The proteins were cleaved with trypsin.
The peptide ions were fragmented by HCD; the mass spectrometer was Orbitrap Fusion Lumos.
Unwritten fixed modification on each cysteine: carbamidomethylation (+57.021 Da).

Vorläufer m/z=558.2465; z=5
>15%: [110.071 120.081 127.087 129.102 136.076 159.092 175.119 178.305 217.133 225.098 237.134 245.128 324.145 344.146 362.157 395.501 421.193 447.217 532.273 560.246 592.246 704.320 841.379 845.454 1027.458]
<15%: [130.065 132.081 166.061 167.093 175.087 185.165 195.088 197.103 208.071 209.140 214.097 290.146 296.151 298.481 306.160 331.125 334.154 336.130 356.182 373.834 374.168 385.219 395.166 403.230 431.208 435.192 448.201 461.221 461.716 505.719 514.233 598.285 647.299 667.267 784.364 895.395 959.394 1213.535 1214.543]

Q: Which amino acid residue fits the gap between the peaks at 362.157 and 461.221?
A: Gap 99.064: valine (V), residue mass 99.068.

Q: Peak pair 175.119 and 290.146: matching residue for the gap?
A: A difference of 115.027 is observed; it matches aspartate (D), residue mass 115.027.

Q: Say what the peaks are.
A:
120.081	Imm-F
110.071	Imm-H
704.320	y6
159.092	Imm-W
225.098	b2
841.379	y7
175.119	y1
421.193	y7^2+
1027.458	y8
532.273	y4
217.133	internal FP-CO
592.246	b9^2+
245.128	internal FP
324.145	internal HW
344.146	b3-H2O
362.157	b3
395.501	b9^3+ 13C
237.134	internal HV
395.166	b9^3+
195.088	internal HG
385.219	y3-H2O
209.140	internal HV-CO
403.230	y3
505.719	y8-NH3^2+
431.208	internal PFW
306.160	internal FW-CO
197.103	a2
461.221	b4
598.285	b5
296.151	internal HW-CO
647.299	y5
784.364	b6
334.154	internal FW
1214.543	y9 13C
1213.535	y9
167.093	internal HG-CO
514.233	y8^2+
290.146	y2

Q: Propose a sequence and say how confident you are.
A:
  SHHVHWHM(+15.99)DFPFWWHGDEIDR, probability 99%

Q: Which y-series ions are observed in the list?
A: y1, y2, y3, y4, y5, y6, y7, y8 and y9.

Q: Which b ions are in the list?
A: b2, b3, b4, b5, b6 and b9.

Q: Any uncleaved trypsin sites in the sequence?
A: The peptide contains none.